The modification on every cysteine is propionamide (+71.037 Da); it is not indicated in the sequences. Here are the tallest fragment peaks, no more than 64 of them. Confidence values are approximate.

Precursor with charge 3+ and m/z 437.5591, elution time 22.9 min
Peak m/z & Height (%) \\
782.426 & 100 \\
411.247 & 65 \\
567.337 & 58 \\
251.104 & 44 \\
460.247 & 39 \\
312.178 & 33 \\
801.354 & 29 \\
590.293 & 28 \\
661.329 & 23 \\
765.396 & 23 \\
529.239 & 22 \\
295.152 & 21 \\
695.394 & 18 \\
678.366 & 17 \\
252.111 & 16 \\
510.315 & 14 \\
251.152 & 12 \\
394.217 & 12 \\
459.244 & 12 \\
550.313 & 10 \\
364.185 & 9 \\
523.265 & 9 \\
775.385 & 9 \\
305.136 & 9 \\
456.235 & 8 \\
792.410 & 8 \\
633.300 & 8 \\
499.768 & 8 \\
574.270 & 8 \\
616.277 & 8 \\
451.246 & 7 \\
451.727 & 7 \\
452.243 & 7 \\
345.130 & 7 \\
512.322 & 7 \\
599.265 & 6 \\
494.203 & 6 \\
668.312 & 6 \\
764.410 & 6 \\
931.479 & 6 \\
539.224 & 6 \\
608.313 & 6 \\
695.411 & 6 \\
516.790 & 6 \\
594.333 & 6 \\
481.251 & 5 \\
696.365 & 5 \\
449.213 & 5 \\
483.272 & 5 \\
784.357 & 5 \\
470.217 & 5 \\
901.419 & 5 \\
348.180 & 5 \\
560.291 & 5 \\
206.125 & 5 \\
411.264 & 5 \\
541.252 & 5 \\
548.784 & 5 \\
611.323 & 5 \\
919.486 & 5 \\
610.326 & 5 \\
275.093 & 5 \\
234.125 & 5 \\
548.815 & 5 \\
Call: DYLHSQGVVHR
Match confidence: 99%
PTMs: none
Molecular formula: C57H87N19O17
Bonds covered: 8 of 10
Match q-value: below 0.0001
Protein's organism: Homo sapiens
Specificity: one end was not made by the enzyme
Stretches of unproven order: D1-Y2, H10-R11
Peak annotations:
y2 312.18
y3 411.25
y3^2 206.13
y4 510.32
y5 567.34
y6 695.39
y7 782.43
y8 919.49
y8^2 460.25
y9^2 516.79
b4 529.24
b5 616.28
b7 801.35
y2-NH3 295.15
y3-NH3 394.22
y5-NH3 550.31
y6-NH3 678.37
y7-H2O 764.41
y7-NH3 765.40
y8-H2O^2 451.25
a2 251.10
a3 364.19
int LH 251.15

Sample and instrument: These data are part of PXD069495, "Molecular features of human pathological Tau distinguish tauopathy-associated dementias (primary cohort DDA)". Sample: Homo sapiens. Protein digestion was performed with trypsin. The instrument in this experiment was timsTOF Pro.